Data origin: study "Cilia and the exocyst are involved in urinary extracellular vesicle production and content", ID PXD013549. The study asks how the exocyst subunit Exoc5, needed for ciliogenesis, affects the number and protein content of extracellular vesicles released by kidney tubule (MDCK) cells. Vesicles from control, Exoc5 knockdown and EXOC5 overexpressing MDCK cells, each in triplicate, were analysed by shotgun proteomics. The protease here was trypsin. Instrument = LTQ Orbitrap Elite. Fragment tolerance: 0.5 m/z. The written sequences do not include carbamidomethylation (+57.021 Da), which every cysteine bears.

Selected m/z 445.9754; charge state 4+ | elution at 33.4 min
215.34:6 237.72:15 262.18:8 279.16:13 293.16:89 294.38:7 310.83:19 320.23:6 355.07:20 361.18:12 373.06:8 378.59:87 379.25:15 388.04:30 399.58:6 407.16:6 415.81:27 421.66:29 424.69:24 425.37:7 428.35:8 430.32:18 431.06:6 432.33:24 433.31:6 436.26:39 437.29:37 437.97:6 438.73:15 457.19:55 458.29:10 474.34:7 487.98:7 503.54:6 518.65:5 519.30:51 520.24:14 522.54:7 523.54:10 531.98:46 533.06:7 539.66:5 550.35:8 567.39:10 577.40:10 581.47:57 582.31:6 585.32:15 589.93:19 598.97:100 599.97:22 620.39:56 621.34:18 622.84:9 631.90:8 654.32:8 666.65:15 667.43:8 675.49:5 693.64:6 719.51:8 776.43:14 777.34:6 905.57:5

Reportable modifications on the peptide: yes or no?
No, nothing to report.

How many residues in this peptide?
Length: 16 residues.

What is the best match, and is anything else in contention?
RYHQPGHEGVTSAVDK
ID confidence: secure
Alternative assignments: n/a

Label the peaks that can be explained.
262.18 y2+, 293.16 b4++, 310.83 y6++, 320.23 b2+, 355.07 b9+++, 361.18 y3+, 432.33 y4+, 433.31 y4+ 13C, 438.73 b7++, 457.19 b3+, 458.29 b3+ 13C, 519.30 y5+, 520.24 y5+ 13C, 531.98 b9++, 550.35 y11++, 567.39 b4-H2O+, 581.47 b10++, 585.32 b4+, 589.93 y12-H2O++, 598.97 y12++, 620.39 y6+, 621.34 y6+ 13C, 622.84 b11-H2O++, 631.90 b11++, 675.49 b12++, 719.51 y7+, 776.43 y8+, 777.34 y8+ 13C, 905.57 y9+

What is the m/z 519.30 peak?
For m/z 519.30, the assignment is y5+: the last 5 residues (SAVDK), charge 1+.

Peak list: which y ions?
y2, y3, y4, y5, y6, y7, y8, y9, y11 and y12.